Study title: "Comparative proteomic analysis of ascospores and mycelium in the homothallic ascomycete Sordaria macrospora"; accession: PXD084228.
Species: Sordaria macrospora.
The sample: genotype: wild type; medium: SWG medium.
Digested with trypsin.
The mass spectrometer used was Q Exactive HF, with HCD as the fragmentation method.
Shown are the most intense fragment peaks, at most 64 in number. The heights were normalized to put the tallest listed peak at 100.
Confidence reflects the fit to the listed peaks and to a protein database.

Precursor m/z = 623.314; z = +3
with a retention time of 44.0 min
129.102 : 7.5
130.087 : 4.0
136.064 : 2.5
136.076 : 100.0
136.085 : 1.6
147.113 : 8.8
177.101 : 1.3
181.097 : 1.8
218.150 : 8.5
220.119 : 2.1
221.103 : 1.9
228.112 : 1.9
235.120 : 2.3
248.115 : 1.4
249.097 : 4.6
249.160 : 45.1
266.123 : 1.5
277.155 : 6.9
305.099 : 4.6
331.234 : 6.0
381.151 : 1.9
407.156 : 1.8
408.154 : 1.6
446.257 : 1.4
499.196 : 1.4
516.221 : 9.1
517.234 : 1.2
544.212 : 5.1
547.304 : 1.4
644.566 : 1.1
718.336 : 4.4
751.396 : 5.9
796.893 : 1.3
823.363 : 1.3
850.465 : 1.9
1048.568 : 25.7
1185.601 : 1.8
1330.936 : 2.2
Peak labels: 136.076 -> immonium Y; 249.160 -> a2+; 1048.568 -> y10+; 147.113 -> y1+; 218.150 -> y2+; 129.102 -> y1-H2O+; 277.155 -> b2+; 331.234 -> y3+; 751.396 -> y7+; 544.212 -> YDQH internal; 130.087 -> y1-NH3+; 235.120 -> HP internal; 381.151 -> DQH internal; 850.465 -> y8+; 407.156 -> YDQ internal; 266.123 -> QH internal; 446.257 -> y4+; 547.304 -> y5+
Ranked matches:
* YLYDQHPTVGFTDLAK: 99%
Modifications: none | Calculated mass: 1866.9152 Da | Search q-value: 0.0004 | Source protein: glutamine--fructose-6-phosphate transaminase (isomerizing) (SMACR_00314, A0A8S9A5X9) | Precursor neutral mass: 1866.920 Da